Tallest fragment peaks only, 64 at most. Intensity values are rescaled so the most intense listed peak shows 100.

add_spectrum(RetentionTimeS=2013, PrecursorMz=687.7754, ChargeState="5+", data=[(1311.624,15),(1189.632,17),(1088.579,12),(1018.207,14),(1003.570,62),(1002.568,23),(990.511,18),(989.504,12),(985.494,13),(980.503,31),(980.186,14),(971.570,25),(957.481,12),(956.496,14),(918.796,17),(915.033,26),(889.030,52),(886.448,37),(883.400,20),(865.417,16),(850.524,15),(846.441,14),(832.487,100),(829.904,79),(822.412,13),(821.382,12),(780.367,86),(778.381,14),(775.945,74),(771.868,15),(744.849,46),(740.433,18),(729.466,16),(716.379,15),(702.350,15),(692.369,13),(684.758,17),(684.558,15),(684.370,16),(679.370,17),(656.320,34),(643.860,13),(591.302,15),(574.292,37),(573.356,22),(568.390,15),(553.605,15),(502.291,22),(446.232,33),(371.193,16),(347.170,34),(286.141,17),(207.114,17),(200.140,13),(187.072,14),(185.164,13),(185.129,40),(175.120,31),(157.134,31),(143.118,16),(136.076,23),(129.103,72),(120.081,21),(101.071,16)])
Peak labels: y1+ 175.120; y3+ 347.170; y4+ 446.232; y5+ 574.292; y6+ 702.350; y7+ 865.417; y13++ 744.849; y14++ 780.367; y15++ 829.904; y15+++ 553.605; y16++ 886.448; y16+++ 591.302; y25+++ 918.796; y26+++ 956.496; y27+++ 980.186; b2+ 200.140; b6+ 568.390; b14++ 740.433; b15++ 775.945; b16++ 832.487; b17++ 889.030; y15-NH3++ 821.382; precursor-NH3^5 684.370; int AI-CO 157.134; int AI 185.129; int DA 187.072; imm. Q 101.071; imm. Y 136.076
Likeliest peptide: KAIALALEMLRPGDALLVAGKGHEDYQQVGDR (confidence 99%)
PTMs: none
Molecular formula: C150H248N44O46S
Mass error: +7.7 ppm
Share of listed intensity explained: 56%
Neutral mass: 3433.841 Da

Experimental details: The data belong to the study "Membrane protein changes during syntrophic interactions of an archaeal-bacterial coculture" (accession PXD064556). Organisms in this study: Nitratidesulfovibrio vulgaris str. Hildenborough and Methanococcus maripaludis S2. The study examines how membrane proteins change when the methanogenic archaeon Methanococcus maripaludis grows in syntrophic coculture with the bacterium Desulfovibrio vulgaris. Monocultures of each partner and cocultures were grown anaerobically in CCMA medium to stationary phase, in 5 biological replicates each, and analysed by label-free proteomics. Conditions of this sample: material: whole cells; medium: CCMA medium, anaerobic, 37 °C; time: stationary phase. Digestion protease: trypsin. Data were collected with HCD fragmentation on Orbitrap Exploris 480.